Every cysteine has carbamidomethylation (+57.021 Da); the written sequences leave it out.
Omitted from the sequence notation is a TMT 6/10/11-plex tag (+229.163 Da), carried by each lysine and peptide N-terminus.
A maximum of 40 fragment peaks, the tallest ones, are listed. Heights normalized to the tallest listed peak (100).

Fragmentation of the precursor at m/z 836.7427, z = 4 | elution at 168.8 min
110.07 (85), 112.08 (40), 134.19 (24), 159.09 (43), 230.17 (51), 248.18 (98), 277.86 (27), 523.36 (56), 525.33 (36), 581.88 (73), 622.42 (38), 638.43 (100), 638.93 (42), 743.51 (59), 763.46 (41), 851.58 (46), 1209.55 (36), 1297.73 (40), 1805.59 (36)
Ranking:
1. SDKFLIIPLHSLMPTVNQTQVFK [probable, 90%]
Modified residues: only the fixed ones; Precursor mass error: +2.1 ppm; Matched intensity: 59%; Bond coverage: 9 of 22; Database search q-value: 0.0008; Protein: ATP-dependent DNA/RNA helicase DHX36 (Dhx36, Q8VHK9); Protein positions: 509-531; Measured neutral mass: 3342.942 Da
Ion assignments:
m/z 110.07: imm H
m/z 159.09: b1(2+)
m/z 523.36: y2
m/z 525.33: b5(2+)
m/z 581.88: b6(2+)
m/z 622.42: y3
m/z 638.43: b7(2+)
m/z 743.51: b9(2+)
m/z 851.58: y5
m/z 1297.73: b19(2+)

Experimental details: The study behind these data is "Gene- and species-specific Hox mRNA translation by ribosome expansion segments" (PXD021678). Species sampled: Mus musculus. Sample details: strain: FVB; material: embryo lysate; time: embryonic day 11.5; extract: 4xS1m aptamer RNA pulldown, RNase A eluate. The proteins had been digested by trypsin. Fragment spectra were generated by HCD and measured on LTQ Orbitrap Elite. Expect fragment mass errors of up to 0.5 m/z.